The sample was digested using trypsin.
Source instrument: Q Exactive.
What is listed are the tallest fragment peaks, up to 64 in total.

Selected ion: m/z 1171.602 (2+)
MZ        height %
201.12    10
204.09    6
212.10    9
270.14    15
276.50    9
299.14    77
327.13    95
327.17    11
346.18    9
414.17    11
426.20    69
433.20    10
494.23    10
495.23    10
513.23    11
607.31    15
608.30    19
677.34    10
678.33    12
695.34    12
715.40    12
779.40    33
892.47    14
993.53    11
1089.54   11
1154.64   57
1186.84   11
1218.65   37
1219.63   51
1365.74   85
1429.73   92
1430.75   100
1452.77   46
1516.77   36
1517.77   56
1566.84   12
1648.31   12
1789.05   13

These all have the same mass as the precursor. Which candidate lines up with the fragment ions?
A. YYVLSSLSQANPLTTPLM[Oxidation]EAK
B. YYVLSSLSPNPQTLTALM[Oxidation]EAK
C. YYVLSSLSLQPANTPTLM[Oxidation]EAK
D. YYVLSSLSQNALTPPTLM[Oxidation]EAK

B fits best. The b and y ions that match come to 6 for A, 10 for B, 6 for C and 6 for D.

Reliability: almost certain
Annotated peaks:
- y2-NH3, 201.12
- int(PN), 212.10
- a2, 299.14
- b2, 327.13
- int(PQT), 327.17
- b3, 426.20
- y4, 494.23
- y5, 607.31
- b5-H2O, 608.30
- b6-H2O, 695.34
- y7-CH4SO, 715.40
- y7, 779.40
- y8, 892.47
- y9, 993.53
- y11-CH4SO, 1154.64
- y11, 1218.65
- y13-CH4SO, 1365.74
- y13, 1429.73
- y13 13C, 1430.75
- y14-CH4SO, 1452.77
- y14, 1516.77
- y14 13C, 1517.77